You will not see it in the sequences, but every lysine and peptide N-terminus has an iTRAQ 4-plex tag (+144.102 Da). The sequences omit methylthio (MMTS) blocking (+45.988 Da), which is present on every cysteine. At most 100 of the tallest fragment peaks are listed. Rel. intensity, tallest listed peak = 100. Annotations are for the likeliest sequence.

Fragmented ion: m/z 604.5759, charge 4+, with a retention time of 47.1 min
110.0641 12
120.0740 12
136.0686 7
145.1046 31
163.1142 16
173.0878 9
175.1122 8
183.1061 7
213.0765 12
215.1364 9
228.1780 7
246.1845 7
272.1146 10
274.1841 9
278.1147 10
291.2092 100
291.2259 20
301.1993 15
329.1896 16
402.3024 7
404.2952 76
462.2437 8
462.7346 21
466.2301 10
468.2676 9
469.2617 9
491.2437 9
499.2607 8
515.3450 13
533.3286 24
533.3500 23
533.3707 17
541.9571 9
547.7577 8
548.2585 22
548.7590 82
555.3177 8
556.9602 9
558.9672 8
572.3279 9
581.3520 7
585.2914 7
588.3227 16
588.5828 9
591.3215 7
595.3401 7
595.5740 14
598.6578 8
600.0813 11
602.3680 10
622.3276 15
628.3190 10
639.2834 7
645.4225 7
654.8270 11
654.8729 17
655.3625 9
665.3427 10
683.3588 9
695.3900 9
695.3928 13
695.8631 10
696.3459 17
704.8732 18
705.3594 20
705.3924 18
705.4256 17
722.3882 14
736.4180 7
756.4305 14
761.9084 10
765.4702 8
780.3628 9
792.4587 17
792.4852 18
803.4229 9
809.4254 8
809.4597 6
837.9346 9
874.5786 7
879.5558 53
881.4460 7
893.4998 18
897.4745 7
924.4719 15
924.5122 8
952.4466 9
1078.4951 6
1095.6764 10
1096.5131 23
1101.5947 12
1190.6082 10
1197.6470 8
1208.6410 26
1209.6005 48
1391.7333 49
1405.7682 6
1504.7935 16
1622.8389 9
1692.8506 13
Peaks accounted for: TI internal (215.1364) | y1-NH3 (274.1841) | y1 (291.2092) | y2 (404.2952) | b5^2 (462.7346) | b6^2 (491.2437) | y3 (533.3500) | b7^2 (548.7590) | y10-NH3^2 (595.3401) | precursor-H2O^4 (600.0813) | b9^2 (654.8270) | b3 (695.3928) | b10-H2O^2 (696.3459) | b10^2 (705.3594) | y5 (705.4256) | b11^2 (761.9084) | y6 (792.4587) | b12-H2O^2 (803.4229) | b4 (809.4254) | y7 (893.4998) | b14-H2O^2 (897.4745) | b5 (924.4719) | b7-H2O (1078.4951) | b7 (1096.5131) | b8 (1209.6005) | b11-H2O (1504.7935) | b13-H2O (1692.8506)
Suggested sequence: YKDNDGDLVTITSTAELK
Confidence: 99%
Modifications: only the fixed ones
Theoretical neutral mass: 2414.2906 Da
Mass error: -6.7 ppm
Explained intensity: 41%
Bond coverage: 14 of 17
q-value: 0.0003
Residues the ladder does not order: Y1-D3, T14-A15

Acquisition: This one is from Arabidopsis thaliana. Sample conditions: material: root; fraction: SCX fraction 48. Protease used: trypsin. The mass spectrometer used for acquisition was TripleTOF 5600.